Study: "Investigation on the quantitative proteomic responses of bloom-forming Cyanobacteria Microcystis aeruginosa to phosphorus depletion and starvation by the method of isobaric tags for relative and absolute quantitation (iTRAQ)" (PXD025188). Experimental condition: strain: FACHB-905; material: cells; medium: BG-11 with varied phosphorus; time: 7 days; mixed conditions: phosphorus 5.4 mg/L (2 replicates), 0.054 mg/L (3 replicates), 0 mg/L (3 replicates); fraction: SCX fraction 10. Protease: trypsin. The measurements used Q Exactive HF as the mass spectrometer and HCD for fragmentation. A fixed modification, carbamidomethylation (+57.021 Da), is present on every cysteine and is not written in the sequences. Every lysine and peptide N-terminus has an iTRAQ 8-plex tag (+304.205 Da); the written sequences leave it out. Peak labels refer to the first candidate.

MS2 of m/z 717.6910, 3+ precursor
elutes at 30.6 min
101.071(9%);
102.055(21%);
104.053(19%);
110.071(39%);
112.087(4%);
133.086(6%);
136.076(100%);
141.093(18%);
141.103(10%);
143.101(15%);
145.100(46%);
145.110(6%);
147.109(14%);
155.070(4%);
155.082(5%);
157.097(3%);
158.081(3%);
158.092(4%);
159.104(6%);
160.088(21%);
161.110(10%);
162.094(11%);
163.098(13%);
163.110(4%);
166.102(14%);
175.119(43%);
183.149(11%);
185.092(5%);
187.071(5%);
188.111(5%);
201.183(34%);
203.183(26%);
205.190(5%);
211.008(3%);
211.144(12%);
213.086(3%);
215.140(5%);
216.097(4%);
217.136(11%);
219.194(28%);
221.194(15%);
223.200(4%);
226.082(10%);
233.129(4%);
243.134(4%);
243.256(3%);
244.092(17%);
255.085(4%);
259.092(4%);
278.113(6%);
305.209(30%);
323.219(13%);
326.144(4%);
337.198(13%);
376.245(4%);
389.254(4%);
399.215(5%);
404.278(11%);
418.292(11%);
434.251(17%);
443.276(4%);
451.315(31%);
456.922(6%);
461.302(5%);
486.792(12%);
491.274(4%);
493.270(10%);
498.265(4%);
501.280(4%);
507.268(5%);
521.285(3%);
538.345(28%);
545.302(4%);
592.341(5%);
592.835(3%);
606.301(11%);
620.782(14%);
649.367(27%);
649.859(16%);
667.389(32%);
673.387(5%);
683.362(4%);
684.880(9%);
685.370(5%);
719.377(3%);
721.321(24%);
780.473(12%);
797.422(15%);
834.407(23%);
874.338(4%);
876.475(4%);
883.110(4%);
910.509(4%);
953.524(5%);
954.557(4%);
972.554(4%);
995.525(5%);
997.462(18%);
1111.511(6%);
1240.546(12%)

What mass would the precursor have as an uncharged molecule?
2150.051 Da, where the mass equals 3 times (m/z − 1.00728).

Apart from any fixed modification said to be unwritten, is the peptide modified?
Yes; deamidation on N3.

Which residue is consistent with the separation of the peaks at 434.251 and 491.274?
Observed 57.023, residue mass 57.021, matched to glycine (G).

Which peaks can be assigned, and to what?
136.076 Imm-Y
667.389 y(3)+
451.315 y(1)+
305.209 tag ion
538.345 y(2)+
649.367 y(3)-H2O+
721.321 b(4)+
834.407 b(5)+
102.055 Imm-E
104.053 Imm-M
997.462 b(6)+
434.251 b(1)+
780.473 y(4)+
1240.546 b(8)+
606.301 b(3)+
1111.511 b(7)+
491.274 b(2)+

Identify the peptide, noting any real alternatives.
EGN[Deamidated]DLYNEMIESK (0.99)

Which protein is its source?
ATP synthase subunit beta (atpD, B0JFM7), residues 197 to 209.